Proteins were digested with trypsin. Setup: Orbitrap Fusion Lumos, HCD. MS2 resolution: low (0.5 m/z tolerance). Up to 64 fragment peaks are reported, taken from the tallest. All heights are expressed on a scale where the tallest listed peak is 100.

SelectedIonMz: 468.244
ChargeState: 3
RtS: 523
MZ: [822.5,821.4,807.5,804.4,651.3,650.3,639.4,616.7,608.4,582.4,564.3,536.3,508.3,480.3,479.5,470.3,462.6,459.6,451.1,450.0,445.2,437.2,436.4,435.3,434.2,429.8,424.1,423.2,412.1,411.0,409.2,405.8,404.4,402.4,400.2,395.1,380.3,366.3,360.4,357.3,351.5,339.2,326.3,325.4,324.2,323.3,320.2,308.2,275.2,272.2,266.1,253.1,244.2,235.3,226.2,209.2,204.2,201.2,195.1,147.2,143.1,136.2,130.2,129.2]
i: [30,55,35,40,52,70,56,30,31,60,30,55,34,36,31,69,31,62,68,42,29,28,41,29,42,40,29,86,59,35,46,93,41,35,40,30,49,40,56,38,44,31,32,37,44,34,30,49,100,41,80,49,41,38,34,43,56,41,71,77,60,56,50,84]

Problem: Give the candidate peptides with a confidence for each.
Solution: VAHDINNGIGHAGK (prob. 0.99)

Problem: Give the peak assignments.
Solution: y1-H2O (129.2), a2 (143.1), y1 (147.2), y2 (204.2), y3 (275.2), b3 (308.2), y7++ (320.2), b4 (423.2), b4 13C (424.1), y9++ (434.2), p-H2O+++ (462.6), b5 (536.3), y6-H2O (564.3), y6 (582.4), y12++ (616.7), y7 (639.4), b6 (650.3), b8 (821.4), b8 13C (822.5)

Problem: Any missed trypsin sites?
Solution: It has none.